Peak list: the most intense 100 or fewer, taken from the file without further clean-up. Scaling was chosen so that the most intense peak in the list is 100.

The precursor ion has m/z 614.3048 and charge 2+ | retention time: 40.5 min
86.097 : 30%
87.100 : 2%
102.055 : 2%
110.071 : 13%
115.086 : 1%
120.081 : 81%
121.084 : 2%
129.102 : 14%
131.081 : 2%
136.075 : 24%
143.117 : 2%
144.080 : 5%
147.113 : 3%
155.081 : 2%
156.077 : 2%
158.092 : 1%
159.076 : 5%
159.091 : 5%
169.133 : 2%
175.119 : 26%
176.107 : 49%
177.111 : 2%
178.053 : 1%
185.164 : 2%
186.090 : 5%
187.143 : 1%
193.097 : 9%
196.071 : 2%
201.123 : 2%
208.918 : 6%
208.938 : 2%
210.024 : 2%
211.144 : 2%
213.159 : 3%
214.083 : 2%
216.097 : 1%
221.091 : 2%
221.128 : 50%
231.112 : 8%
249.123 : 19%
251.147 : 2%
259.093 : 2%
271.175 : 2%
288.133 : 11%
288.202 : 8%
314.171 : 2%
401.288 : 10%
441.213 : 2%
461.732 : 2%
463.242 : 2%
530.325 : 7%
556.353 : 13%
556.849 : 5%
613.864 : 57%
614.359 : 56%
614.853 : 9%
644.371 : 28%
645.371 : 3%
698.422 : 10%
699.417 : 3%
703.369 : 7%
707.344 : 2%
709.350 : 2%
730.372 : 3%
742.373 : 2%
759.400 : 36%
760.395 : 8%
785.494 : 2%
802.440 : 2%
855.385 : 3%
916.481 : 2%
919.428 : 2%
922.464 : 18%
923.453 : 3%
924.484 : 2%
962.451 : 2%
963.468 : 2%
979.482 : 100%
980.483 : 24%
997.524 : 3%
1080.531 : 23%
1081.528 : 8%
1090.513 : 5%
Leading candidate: FTGYDNELLR
Match probability: 0.99
Other candidates: none in contention
Formula: C55H82N14O18 | Error: +1.5 ppm | Explained intensity: 62% | Cleavages seen: 9 of 9 | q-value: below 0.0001 | Source protein: ABC transporter substrate-binding protein (RAM_46500, A0A9R0P7Q8) | Position in protein: 53-62 | Protein's organism: Amycolatopsis mediterranei | Residues the ladder does not order: none
Peaks accounted for: 979.48 (y_8) | 120.08 (Imm-F) | 221.13 (a_2) | 759.40 (y_6) | 86.10 (Imm-L/I) | 644.37 (y_5) | 175.12 (y_1) | 980.48 (y_8 iso1) | 136.08 (Imm-Y) | 1080.53 (y_9) | 249.12 (b_2) | 922.46 (y_7) | 288.13 (b_3-H2O) | 401.29 (y_3) | 193.10 (int GY-CO) | 288.20 (y_2) | 231.11 (b_2-H2O) | 1081.53 (y_9 iso1) | 530.33 (y_4) | 159.08 (int TG) | 645.37 (y_5 iso1) | 87.10 (Imm-L/I iso1) | 962.45 (y_8-NH3) | 221.09 (int GY) | 131.08 (int TG-CO) | 742.37 (y_6-NH3) | 102.06 (Imm-E) | 121.08 (Imm-F iso1) | 271.18 (y_2-NH3) | 461.73 (y_7^2+) | 158.09 (y_1-NH3)

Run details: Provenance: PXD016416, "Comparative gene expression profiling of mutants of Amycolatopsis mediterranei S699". Sample from Amycolatopsis mediterranei S699. Protease used: trypsin. The measurements were made on Q Exactive.